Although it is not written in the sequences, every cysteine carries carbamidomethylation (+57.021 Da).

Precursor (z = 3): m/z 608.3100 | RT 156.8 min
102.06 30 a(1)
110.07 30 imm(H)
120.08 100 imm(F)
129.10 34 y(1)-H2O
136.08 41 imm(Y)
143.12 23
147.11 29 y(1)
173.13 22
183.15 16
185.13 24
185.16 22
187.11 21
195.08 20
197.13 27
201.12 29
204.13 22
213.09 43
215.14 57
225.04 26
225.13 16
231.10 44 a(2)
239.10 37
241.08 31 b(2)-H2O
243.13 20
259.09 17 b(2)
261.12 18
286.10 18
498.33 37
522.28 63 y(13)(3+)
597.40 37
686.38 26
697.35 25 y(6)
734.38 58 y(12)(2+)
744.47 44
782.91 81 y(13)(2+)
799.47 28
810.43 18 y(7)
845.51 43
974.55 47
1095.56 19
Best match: EEPPYIHFLNTFTSK [fairly high, 90%]
Molecular formula: C86H123N19O25; Mass error: +7.9 ppm; Bonds covered: 5 of 14; Source protein: Coronin-1B (CORO1B, Q9BR76); Protein's organism: Homo sapiens; Neutral mass: 1821.908 Da; Order not fixed by the main ion series: P4-F8, N10-S14

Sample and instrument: The biological material was derived from Homo sapiens. The data were collected using HCD fragmentation.